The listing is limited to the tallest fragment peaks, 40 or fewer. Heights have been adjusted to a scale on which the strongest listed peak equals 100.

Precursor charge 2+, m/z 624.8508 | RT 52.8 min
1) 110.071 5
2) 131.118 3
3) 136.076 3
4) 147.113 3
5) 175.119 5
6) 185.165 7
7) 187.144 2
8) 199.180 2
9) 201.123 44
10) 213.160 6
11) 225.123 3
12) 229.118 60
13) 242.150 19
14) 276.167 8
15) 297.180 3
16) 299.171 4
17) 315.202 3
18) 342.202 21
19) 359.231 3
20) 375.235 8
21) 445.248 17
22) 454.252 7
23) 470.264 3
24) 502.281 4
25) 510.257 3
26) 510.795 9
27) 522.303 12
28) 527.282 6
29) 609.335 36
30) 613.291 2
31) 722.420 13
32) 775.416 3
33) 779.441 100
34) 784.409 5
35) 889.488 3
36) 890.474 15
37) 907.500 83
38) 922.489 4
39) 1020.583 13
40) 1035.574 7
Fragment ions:
* 175.12 = y1
* 276.17 = y2
* 375.24 = y3
* 522.30 = y4
* 609.34 = y5
* 722.42 = y6
* 779.44 = y7
* 907.50 = y8
* 454.25 = y8++
* 1020.58 = y9
* 510.80 = y9++
* 229.12 = b2
* 342.20 = b3
* 470.26 = b4
* 527.28 = b5
* 889.49 = y8-H2O
* 890.47 = y8-NH3
* 445.25 = y8-H2O++
* 502.28 = y9-NH3++
* 510.26 = b5-NH3
* 201.12 = a2
* 242.15 = internal IQ
* 299.17 = internal IQG
Assignment: DLIQGLSFVTR
Confidence in the match: firm
PTMs: none
Theoretical neutral mass: 1247.6874 Da
Error: -0.3 ppm
Matched intensity: 89%
Cleavages seen: 9 of 10
Observed mass: 1247.687 Da

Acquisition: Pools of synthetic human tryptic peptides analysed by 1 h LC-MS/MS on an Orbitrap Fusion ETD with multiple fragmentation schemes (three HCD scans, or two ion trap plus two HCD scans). Recorded for this sample: run type: standard. Fragmentation mode: HCD. Origin: chemical peptide synthesis.